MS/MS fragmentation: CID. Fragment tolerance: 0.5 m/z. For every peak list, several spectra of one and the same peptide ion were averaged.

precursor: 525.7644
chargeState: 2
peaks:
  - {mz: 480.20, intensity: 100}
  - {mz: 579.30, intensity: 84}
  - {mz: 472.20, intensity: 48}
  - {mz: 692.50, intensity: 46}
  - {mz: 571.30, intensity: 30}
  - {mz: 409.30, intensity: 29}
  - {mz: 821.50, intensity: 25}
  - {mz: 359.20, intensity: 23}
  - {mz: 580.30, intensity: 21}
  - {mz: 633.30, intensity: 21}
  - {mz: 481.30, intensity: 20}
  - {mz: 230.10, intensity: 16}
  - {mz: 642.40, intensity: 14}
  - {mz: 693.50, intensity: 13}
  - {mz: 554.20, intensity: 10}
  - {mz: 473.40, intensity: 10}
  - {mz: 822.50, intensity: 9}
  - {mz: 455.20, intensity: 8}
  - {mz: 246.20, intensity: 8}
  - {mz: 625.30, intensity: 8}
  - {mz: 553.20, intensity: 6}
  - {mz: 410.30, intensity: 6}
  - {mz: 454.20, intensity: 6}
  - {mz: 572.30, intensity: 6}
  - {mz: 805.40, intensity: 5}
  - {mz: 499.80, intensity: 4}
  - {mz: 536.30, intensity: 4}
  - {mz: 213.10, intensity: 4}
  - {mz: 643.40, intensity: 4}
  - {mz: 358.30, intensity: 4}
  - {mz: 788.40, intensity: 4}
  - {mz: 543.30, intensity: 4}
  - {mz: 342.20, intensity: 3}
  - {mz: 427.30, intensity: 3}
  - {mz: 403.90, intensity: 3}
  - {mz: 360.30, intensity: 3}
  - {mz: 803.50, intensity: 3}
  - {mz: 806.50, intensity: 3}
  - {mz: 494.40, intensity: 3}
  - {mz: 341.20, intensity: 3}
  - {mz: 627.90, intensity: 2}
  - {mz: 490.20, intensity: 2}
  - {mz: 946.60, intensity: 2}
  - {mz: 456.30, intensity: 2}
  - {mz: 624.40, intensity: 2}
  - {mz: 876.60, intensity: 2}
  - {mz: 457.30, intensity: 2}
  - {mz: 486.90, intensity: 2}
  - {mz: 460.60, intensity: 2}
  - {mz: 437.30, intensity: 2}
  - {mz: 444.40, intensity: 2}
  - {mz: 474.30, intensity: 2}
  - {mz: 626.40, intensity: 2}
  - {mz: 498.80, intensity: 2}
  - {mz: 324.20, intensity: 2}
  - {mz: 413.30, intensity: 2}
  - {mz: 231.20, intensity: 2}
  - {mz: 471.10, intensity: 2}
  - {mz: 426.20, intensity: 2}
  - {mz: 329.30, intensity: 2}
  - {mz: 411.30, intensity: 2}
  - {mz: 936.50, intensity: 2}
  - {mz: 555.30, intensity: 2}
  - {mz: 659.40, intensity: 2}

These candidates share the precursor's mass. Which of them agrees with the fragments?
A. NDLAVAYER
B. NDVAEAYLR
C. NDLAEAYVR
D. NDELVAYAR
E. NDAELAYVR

D; NDELVAYAR. b and y ions that find a matching peak: 5 for A, 6 for B, 7 for C, 15 for D and 7 for E.

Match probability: 99%
Fragment assignments: {"213.10": "b2-NH3", "230.10": "b2", "246.20": "y2", "341.20": "b3-H2O", "342.20": "b3-NH3", "359.20": "b3", "360.30": "b3 isotope", "409.30": "y3", "410.30": "y3 isotope", "454.20": "b4-H2O", "455.20": "b4-NH3", "456.30": "b4-NH3 isotope", "472.20": "b4", "473.40": "b4 isotope", "480.20": "y4", "481.30": "y4 isotope", "543.30": "a5", "553.20": "b5-H2O", "554.20": "b5-NH3", "555.30": "b5-NH3 isotope", "571.30": "b5", "572.30": "b5 isotope", "579.30": "y5", "580.30": "y5 isotope", "624.40": "b6-H2O", "625.30": "b6-NH3", "626.40": "b6-NH3 isotope", "642.40": "b6", "643.40": "b6 isotope", "692.50": "y6", "693.50": "y6 isotope", "788.40": "b7-NH3", "803.50": "y7-H2O", "805.40": "b7", "806.50": "b7 isotope", "821.50": "y7", "822.50": "y7 isotope"}